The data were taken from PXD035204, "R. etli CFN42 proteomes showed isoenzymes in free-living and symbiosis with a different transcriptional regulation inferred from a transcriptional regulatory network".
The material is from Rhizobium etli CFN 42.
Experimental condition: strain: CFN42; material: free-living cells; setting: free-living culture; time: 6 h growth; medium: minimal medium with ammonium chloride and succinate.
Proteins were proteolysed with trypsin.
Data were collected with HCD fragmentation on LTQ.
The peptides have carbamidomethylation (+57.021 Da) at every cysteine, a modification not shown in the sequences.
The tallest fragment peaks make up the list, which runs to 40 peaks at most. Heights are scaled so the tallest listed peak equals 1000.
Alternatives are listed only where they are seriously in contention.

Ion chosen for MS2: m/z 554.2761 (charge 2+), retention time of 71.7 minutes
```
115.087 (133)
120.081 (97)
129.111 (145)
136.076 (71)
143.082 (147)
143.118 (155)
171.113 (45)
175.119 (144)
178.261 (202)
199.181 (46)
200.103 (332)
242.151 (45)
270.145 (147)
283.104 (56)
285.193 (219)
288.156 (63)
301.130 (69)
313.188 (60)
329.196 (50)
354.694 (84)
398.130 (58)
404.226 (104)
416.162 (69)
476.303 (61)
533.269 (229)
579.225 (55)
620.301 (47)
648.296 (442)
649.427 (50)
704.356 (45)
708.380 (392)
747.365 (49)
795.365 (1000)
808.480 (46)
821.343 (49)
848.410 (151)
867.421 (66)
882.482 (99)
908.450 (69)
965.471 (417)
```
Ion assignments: 175.119 [y1] | 404.226 [y3] | 533.269 [y4] | 648.296 [y5] | 795.365 [y6] | 908.450 [y7] | 965.471 [y8] | 143.082 [b2] | 200.103 [b3] | 313.188 [b4] | 115.087 [a2] | 285.193 [a4] | 143.118 [int(GL-CO)] | 171.113 [int(GL)] | 242.151 [int(AGL)] | 120.081 [immonium F]
Sequence: AAGLFDETQR (0.99)
Modifications: none
Elemental formula: C47H74N14O17
Error: +1.8 ppm
Share of listed intensity explained: 63%
Protein match: Hypothetical conserved protein (RHE_PF00104, Q2JZI9)
Residues: 679-688
Neutral mass: 1106.538 Da